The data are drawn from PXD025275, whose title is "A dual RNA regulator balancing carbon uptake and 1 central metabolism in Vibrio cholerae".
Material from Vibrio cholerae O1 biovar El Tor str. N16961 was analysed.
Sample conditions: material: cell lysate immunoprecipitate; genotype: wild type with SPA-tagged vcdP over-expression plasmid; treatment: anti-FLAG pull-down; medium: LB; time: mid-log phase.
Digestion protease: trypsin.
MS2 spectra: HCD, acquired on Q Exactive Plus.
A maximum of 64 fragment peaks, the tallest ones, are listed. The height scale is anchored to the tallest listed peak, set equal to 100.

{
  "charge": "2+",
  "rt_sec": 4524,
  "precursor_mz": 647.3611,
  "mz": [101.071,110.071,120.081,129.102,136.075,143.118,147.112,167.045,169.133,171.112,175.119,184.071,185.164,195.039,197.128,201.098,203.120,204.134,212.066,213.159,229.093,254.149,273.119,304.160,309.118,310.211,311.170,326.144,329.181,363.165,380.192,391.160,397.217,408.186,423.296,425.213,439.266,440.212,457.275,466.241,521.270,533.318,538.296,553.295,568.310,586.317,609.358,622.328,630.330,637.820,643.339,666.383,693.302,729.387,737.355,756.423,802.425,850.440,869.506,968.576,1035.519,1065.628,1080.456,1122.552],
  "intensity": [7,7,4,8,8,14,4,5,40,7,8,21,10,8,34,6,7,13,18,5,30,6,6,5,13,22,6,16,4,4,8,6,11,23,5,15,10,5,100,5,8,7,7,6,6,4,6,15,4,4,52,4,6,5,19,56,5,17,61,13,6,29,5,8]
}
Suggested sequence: NNPVIIGEPGVGK
Match probability: 99%
PTMs: none; Theoretical neutral mass: 1292.7089 Da; Bonds covered: 9 of 12; From protein: Chaperone protein ClpB (clpB, Q9KU18); Position in protein: 200-212; Neutral mass: 1292.708 Da; Order not fixed by the main ion series: P9-V11
Peak identities: y5 (457.275) | y9 (869.506) | y8 (756.423) | y7 (643.339) | int(PV-CO) (169.133) | int(PV) (197.128) | b2 (229.093) | y11 (1065.628) | b4-NH3 (408.186) | int(PVI) (310.211) | b2-NH3 (212.066) | b3 (326.144) | b4 (425.213) | int(IG-CO) (143.118) | b3-NH3 (309.118) | y10 (968.576) | y2 (204.134) | a4 (397.217) | int(VI-CO) (185.164) | y1-H2O (129.102) | b5-NH3 (521.270) | int(IG) (171.112) | y11 2+ (533.318) | b5 (538.296) | y6-H2O (568.310) | a2 (201.098) | int(PVIIGE) (609.358) | int(NPV) (311.170) | int(PGV) (254.149) | int(VI) (213.159) | int(PVII) (423.296) | y6 (586.317) | y1 (147.112)